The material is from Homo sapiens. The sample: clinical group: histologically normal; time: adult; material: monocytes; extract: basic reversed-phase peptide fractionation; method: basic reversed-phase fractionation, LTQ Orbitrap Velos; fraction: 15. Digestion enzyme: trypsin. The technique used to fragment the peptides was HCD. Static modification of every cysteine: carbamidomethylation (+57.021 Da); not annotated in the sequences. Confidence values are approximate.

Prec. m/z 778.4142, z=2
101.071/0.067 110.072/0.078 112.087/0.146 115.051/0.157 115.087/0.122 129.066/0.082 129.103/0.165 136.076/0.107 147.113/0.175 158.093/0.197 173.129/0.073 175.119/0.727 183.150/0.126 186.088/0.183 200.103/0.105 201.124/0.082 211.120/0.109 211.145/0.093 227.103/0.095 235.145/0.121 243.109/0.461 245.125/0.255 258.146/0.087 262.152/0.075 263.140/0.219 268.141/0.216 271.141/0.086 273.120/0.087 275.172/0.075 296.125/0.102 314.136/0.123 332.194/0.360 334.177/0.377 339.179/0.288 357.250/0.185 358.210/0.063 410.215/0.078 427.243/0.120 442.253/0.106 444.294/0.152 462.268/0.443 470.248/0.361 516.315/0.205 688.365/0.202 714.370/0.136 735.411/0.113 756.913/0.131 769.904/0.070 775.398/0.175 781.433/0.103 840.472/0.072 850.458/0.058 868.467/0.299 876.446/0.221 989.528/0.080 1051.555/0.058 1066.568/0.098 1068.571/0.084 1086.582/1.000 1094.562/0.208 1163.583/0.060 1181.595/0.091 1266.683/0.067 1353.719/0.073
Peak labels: 175.119 y(1) +R, 262.152 y(2) +S, 462.268 y(4) +SL, 688.365 y(6) +PE, 775.398 y(7) +S, 876.446 y(8) +T, 989.528 y(9) +L, 1086.582 y(10) +P, 115.051 b(1) +(carb)-A, 186.088 b(2) +A, 243.109 b(3) +G, 470.248 b(5) +AR, 781.433 b(8) +PLT, 868.467 b(9) +S, 1094.562 b(11) +PE, 1181.595 b(12) +S, 245.125 y(2)-NH3, 358.210 y(3)-NH3, 1068.571 y(10)-H2O, 1353.719 y(13)-NH3, 850.458 b(9)-H2O, 1163.583 b(12)-H2O, 158.093 a(2), 442.253 a(5), 840.472 a(9), 1066.568 a(11), 769.904 parent-NH3^2, 101.071 AG-CO internal, 129.066 AG internal, 173.129 SL-CO internal, 183.150 PL-CO internal, 200.103 AGA internal, 201.124 SL internal, 211.145 PL internal, 227.103 PE internal, 296.125 SPE-H2O internal, 314.136 SPE internal, 112.087 R-NH3 immonium
Proposed sequence: (carb)-AAGARPLTSPESLSR
P(correct): 99%
Monoisotopic mass: 1554.8114 Da
Precursor error: +1.6 ppm
Intensity explained: 64%
Protein's organism: Homo sapiens